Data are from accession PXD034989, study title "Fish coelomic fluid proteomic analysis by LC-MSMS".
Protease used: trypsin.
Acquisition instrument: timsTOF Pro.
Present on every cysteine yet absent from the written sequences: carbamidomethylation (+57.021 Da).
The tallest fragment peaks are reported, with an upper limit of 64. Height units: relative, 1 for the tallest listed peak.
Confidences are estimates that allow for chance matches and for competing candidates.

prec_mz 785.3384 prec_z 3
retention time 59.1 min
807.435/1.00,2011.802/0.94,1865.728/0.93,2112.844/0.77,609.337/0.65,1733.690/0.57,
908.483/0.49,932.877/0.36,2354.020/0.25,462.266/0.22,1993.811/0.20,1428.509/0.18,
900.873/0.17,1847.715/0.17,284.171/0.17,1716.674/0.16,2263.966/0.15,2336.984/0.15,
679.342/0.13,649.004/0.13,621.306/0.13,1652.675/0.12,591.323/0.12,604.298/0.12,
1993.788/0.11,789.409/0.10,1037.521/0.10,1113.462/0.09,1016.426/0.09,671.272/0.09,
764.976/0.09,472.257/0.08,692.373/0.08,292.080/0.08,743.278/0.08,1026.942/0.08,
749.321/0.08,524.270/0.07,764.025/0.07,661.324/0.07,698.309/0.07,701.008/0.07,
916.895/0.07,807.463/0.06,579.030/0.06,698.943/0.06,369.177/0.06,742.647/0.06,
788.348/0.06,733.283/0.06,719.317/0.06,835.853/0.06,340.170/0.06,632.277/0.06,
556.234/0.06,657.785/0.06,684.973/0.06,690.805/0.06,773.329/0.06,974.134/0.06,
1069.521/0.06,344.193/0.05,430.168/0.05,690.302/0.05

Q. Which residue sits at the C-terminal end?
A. It is lysine (K).

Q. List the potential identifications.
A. AGLTFMCNCDM(ox)ETPTPLDHK
Estimated probability: 99%

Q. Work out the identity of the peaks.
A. y(2) at 284.171 | y(5) at 609.337 | y(7) at 807.435 | y(8) at 908.483 | y(9) at 1037.521 | y(14) at 1733.690 | y(15) 2+ at 932.877 | y(16) at 2011.802 | y(17) at 2112.844 | y(18) 2+ at 1113.462 | y(18) 3+ at 742.647 | b(6) at 621.306 | y(5)-H2O at 591.323 | y(6)-H2O at 692.373 | y(14)-NH3 at 1716.674 | y(15)-NH3 at 1847.715 | y(15)-CH4SO 2+ at 900.873 | y(16)-H2O at 1993.788 | b(5)-H2O at 472.257 | b(12)-H2O at 1428.509 | int MC at 292.080 | int PTPLD at 524.270